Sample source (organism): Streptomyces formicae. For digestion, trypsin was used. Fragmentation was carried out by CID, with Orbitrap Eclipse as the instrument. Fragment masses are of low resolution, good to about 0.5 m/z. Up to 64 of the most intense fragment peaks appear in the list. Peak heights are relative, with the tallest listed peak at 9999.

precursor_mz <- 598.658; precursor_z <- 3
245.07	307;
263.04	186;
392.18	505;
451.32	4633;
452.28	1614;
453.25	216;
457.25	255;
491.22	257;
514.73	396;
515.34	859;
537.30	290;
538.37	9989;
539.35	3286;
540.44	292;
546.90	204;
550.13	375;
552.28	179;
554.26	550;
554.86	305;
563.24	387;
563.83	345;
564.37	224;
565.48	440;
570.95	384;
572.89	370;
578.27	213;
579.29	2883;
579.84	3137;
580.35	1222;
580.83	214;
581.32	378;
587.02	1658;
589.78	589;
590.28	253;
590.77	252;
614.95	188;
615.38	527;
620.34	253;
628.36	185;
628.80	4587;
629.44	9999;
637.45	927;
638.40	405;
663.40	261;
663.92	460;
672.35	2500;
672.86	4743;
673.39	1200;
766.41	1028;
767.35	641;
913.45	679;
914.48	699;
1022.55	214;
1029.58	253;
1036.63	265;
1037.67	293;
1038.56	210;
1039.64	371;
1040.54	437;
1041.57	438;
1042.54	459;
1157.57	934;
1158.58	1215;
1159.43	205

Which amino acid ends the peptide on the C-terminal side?
K, lysine.

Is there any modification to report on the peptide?
Yes, this peptide has a TMTpro tag on the N-terminus and a TMTpro tag on K11.

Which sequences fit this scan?
[TMTpro]-FGAGEFDEVSK[TMTpro] [confident]

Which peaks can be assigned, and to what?
y2 (538.37); y1 (451.32); b9++ (628.80); y2 13C (539.35); y7++ or b8++ (579.29); b5 or y4 (766.41); y7 or b8 (1157.57); y3 (637.45); b6 (913.45); y3 13C (638.40); b6++ (457.25); a3 (552.28)

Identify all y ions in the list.
y1, y2 and y3.

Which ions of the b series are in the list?
b6 and b9.

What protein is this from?
Aspartate--tRNA ligase (aspS, A0A291QBJ1), residues 391 to 401.